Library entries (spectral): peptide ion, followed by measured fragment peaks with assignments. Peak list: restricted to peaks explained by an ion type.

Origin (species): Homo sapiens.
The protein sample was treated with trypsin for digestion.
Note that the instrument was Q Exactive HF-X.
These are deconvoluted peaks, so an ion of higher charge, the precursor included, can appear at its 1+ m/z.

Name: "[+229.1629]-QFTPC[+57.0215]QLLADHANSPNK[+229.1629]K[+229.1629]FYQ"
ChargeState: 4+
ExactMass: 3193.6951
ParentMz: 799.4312
ms2:
- {mz: 101.071, int: 13, label: "Imm-Q"}
- {mz: 110.071, int: 28, label: "Imm-H"}
- {mz: 120.081, int: 4, label: "Imm-F"}
- {mz: 209.104, int: 6, label: "int(HA)"}
- {mz: 225.099, int: 4, label: "int(DH-CO)"}
- {mz: 230.096, int: 9, label: "int(PC[+57.0215]-CO)"}
- {mz: 230.171, int: 43, label: "cleaved tag"}
- {mz: 253.094, int: 8, label: "int(DH)"}
- {mz: 258.091, int: 11, label: "int(PC[+57.0215])"}
- {mz: 324.131, int: 10, label: "int(ADH)"}
- {mz: 330.234, int: 5, label: "a1"}
- {mz: 358.229, int: 18, label: "b1"}
- {mz: 386.150, int: 21, label: "int(PC[+57.0215]Q)"}
- {mz: 505.298, int: 21, label: "b2"}
- {mz: 578.351, int: 8, label: "a3"}
- {mz: 588.336, int: 15, label: "b3-H2O"}
- {mz: 606.346, int: 100, label: "b3"}
- {mz: 685.388, int: 7, label: "b4-H2O"}
- {mz: 835.432, int: 5, label: "a5"}
- {mz: 863.429, int: 21, label: "b5"}
- {mz: 963.494, int: 5, label: "a6"}
- {mz: 991.489, int: 29, label: "b6"}
- {mz: 1104.573, int: 18, label: "b7"}
- {mz: 1217.655, int: 4, label: "b8"}
- {mz: 1382.823, int: 22, label: "y7"}
- {mz: 1403.722, int: 7, label: "b10"}
- {mz: 1469.857, int: 13, label: "y8"}
- {mz: 1566.871, int: 5, label: "y9-NH3"}
- {mz: 1583.899, int: 22, label: "y9"}
- {mz: 1654.935, int: 29, label: "y10"}
- {mz: 1774.974, int: 5, label: "y11-NH3"}
- {mz: 1791.994, int: 27, label: "y11"}
- {mz: 1907.021, int: 10, label: "y12"}
- {mz: 1961.041, int: 4, label: "y13-NH3"}
- {mz: 1978.058, int: 18, label: "y13"}
- {mz: 2091.143, int: 12, label: "y14"}
Assignment confidence: confident, 99%

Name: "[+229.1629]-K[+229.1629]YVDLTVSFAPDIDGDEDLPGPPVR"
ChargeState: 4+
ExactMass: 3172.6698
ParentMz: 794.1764
ms2:
- {mz: 102.055, int: 5, label: "Imm-E"}
- {mz: 120.081, int: 41, label: "Imm-F"}
- {mz: 136.076, int: 18, label: "Imm-Y"}
- {mz: 155.082, int: 9, label: "int(PG)"}
- {mz: 173.056, int: 5, label: "int(DG)"}
- {mz: 175.119, int: 15, label: "y1"}
- {mz: 183.150, int: 7, label: "int(LP-CO)"}
- {mz: 185.093, int: 11, label: "int(PD-CO)"}
- {mz: 201.124, int: 7, label: "int(TV)"}
- {mz: 211.145, int: 5, label: "int(LP)"}
- {mz: 213.088, int: 46, label: "int(PD)"}
- {mz: 229.119, int: 4, label: "int(DL)"}
- {mz: 230.171, int: 37, label: "cleaved tag"}
- {mz: 234.651, int: 4, label: "y4^2"}
- {mz: 245.078, int: 6, label: "int(DE)"}
- {mz: 284.125, int: 6, label: "int(APD)"}
- {mz: 288.083, int: 5, label: "int(DGD)"}
- {mz: 326.172, int: 9, label: "int(PDI)"}
- {mz: 354.215, int: 4, label: "y3-NH3"}
- {mz: 371.241, int: 4, label: "y3"}
- {mz: 441.199, int: 17, label: "int(PDID)"}
- {mz: 451.268, int: 12, label: "y4-NH3"}
- {mz: 468.294, int: 13, label: "y4"}
- {mz: 525.316, int: 15, label: "y5"}
- {mz: 605.342, int: 11, label: "y6-NH3"}
- {mz: 613.249, int: 5, label: "int(PDIDGD)"}
- {mz: 622.369, int: 100, label: "y6"}
- {mz: 735.454, int: 26, label: "y7"}
- {mz: 849.562, int: 5, label: "b3"}
- {mz: 850.481, int: 10, label: "y8"}
- {mz: 964.590, int: 70, label: "b4"}
- {mz: 979.524, int: 9, label: "y9"}
- {mz: 1077.675, int: 33, label: "b5"}
- {mz: 1150.727, int: 8, label: "a6"}
- {mz: 1151.573, int: 12, label: "y11"}
- {mz: 1160.714, int: 27, label: "b6-H2O"}
- {mz: 1178.723, int: 77, label: "b6"}
- {mz: 1249.802, int: 6, label: "a7"}
- {mz: 1259.781, int: 18, label: "b7-H2O"}
- {mz: 1266.599, int: 11, label: "y12"}
- {mz: 1277.791, int: 44, label: "b7"}
- {mz: 1336.828, int: 7, label: "a8"}
- {mz: 1346.813, int: 96, label: "b8-H2O"}
- {mz: 1364.824, int: 74, label: "b8"}
- {mz: 1483.901, int: 10, label: "a9"}
- {mz: 1493.883, int: 35, label: "b9-H2O"}
- {mz: 1511.895, int: 13, label: "b9"}
- {mz: 1582.931, int: 22, label: "b10"}
Assignment confidence: confident, 99%

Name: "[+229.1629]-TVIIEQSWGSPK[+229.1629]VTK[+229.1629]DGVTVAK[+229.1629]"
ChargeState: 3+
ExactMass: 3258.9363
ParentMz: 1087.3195
ms2:
- {mz: 230.171, int: 100, label: "cleaved tag"}
- {mz: 303.223, int: 13, label: "a1"}
- {mz: 331.218, int: 53, label: "b1"}
- {mz: 376.276, int: 33, label: "y1"}
- {mz: 402.292, int: 17, label: "a2"}
- {mz: 412.276, int: 7, label: "b2-H2O"}
- {mz: 430.287, int: 70, label: "b2"}
- {mz: 447.313, int: 28, label: "y2"}
- {mz: 515.376, int: 11, label: "a3"}
- {mz: 543.371, int: 72, label: "b3"}
- {mz: 546.382, int: 11, label: "y3"}
- {mz: 647.431, int: 18, label: "y4"}
- {mz: 656.456, int: 37, label: "b4"}
- {mz: 757.502, int: 5, label: "a5"}
- {mz: 785.499, int: 34, label: "b5"}
- {mz: 803.521, int: 50, label: "y6"}
- {mz: 913.557, int: 19, label: "b6"}
- {mz: 918.547, int: 10, label: "y7"}
- {mz: 982.578, int: 5, label: "b7-H2O"}
- {mz: 1000.588, int: 17, label: "b7"}
- {mz: 1127.722, int: 5, label: "int(PK[+229.1629]VTK[+229.1629]D)"}
- {mz: 1168.659, int: 5, label: "b8-H2O"}
- {mz: 1243.689, int: 7, label: "b9"}
- {mz: 1275.805, int: 8, label: "y8"}
- {mz: 1330.719, int: 7, label: "b10"}
- {mz: 1376.854, int: 17, label: "y9"}
- {mz: 1475.924, int: 8, label: "y10"}
- {mz: 1930.235, int: 45, label: "y12"}
- {mz: 2458.437, int: 39, label: "y17-NH3"}
- {mz: 2586.504, int: 7, label: "y18-H2O"}
- {mz: 2813.647, int: 6, label: "b20"}
Assignment confidence: confident, 99%

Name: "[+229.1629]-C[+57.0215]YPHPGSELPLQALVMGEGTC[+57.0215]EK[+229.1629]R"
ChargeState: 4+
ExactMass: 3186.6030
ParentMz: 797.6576
ms2:
- {mz: 101.071, int: 8, label: "Imm-Q"}
- {mz: 110.071, int: 14, label: "Imm-H"}
- {mz: 136.076, int: 10, label: "Imm-Y"}
- {mz: 155.082, int: 13, label: "int(PG)"}
- {mz: 175.119, int: 13, label: "y1"}
- {mz: 183.150, int: 21, label: "int(LP-CO)"}
- {mz: 211.145, int: 13, label: "int(LP)"}
- {mz: 224.103, int: 7, label: "int(PGS-H2O)"}
- {mz: 230.171, int: 32, label: "cleaved tag"}
- {mz: 242.114, int: 15, label: "int(PGS)"}
- {mz: 313.188, int: 12, label: "int(LQA)"}
- {mz: 339.203, int: 31, label: "int(PLQ)"}
- {mz: 371.157, int: 36, label: "int(PGSE)"}
- {mz: 390.201, int: 30, label: "b1"}
- {mz: 410.242, int: 24, label: "int(PLQA)"}
- {mz: 484.241, int: 11, label: "int(PGSEL)"}
- {mz: 523.325, int: 11, label: "int(PLQAL)"}
- {mz: 525.270, int: 22, label: "a2"}
- {mz: 532.378, int: 16, label: "y2"}
- {mz: 553.265, int: 68, label: "b2"}
- {mz: 650.319, int: 9, label: "b3"}
- {mz: 759.382, int: 71, label: "a4"}
- {mz: 787.378, int: 100, label: "b4"}
- {mz: 941.452, int: 17, label: "b6"}
- {mz: 979.521, int: 22, label: "y6"}
- {mz: 1010.473, int: 18, label: "b7-H2O"}
- {mz: 1028.484, int: 14, label: "b7"}
- {mz: 1129.533, int: 25, label: "a8"}
- {mz: 1139.517, int: 30, label: "b8-H2O"}
- {mz: 1157.527, int: 67, label: "b8"}
- {mz: 1165.586, int: 30, label: "y8"}
- {mz: 1242.617, int: 19, label: "a9"}
- {mz: 1270.611, int: 42, label: "b9"}
- {mz: 1296.625, int: 45, label: "y9"}
- {mz: 1395.695, int: 37, label: "y10"}
- {mz: 1480.751, int: 8, label: "b11"}
- {mz: 1508.779, int: 29, label: "y11"}
- {mz: 1579.816, int: 38, label: "y12"}
- {mz: 1608.808, int: 8, label: "b12"}
- {mz: 1679.846, int: 7, label: "b13"}
- {mz: 1690.851, int: 18, label: "y13-NH3"}
- {mz: 1707.875, int: 27, label: "y13"}
- {mz: 1820.960, int: 14, label: "y14"}
- {mz: 1900.992, int: 7, label: "y15-NH3"}
- {mz: 1918.013, int: 67, label: "y15"}
Assignment confidence: confident, 99%

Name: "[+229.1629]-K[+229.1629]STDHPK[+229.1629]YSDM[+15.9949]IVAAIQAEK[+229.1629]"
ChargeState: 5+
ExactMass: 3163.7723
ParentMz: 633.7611
ms2:
- {mz: 101.071, int: 6, label: "Imm-Q"}
- {mz: 102.055, int: 3, label: "Imm-E"}
- {mz: 110.072, int: 15, label: "Imm-H"}
- {mz: 136.076, int: 3, label: "Imm-Y"}
- {mz: 230.171, int: 22, label: "cleaved tag"}
- {mz: 242.151, int: 3, label: "int(IQ)"}
- {mz: 244.158, int: 3, label: "y2-H2O^2"}
- {mz: 253.094, int: 6, label: "int(DH)"}
- {mz: 376.277, int: 29, label: "y1"}
- {mz: 487.309, int: 5, label: "y2-H2O"}
- {mz: 505.320, int: 21, label: "y2"}
- {mz: 576.357, int: 31, label: "y3"}
- {mz: 686.406, int: 11, label: "y4-H2O"}
- {mz: 687.389, int: 6, label: "y4-NH3"}
- {mz: 704.417, int: 8, label: "y4"}
- {mz: 820.443, int: 2, label: "int(PK[+229.1629]YSD)"}
- {mz: 890.537, int: 37, label: "b4"}
- {mz: 967.478, int: 2, label: "int(PK[+229.1629]YSDM[+15.9949])"}
- {mz: 999.601, int: 3, label: "a5"}
- {mz: 1027.597, int: 17, label: "b5"}
- {mz: 1481.910, int: 7, label: "b7"}
- {mz: 1616.979, int: 5, label: "a8"}
- {mz: 1644.973, int: 6, label: "b8"}
- {mz: 1713.992, int: 2, label: "b9-H2O"}
- {mz: 1732.006, int: 2, label: "b9"}
- {mz: 1829.020, int: 4, label: "b10-H2O"}
- {mz: 1847.032, int: 69, label: "b10"}
- {mz: 1930.070, int: 30, label: "b11-CH4SO"}
- {mz: 1976.053, int: 6, label: "b11-H2O"}
- {mz: 1994.068, int: 100, label: "b11"}
- {mz: 2043.154, int: 16, label: "b12-CH4SO"}
- {mz: 2079.158, int: 34, label: "a12"}
- {mz: 2107.153, int: 46, label: "b12"}
- {mz: 2142.224, int: 10, label: "b13-CH4SO"}
- {mz: 2178.227, int: 10, label: "a13"}
- {mz: 2206.221, int: 19, label: "b13"}
- {mz: 2213.261, int: 7, label: "b14-CH4SO"}
- {mz: 2277.260, int: 16, label: "b14"}
- {mz: 2348.296, int: 4, label: "b15"}
Assignment confidence: confident, 99%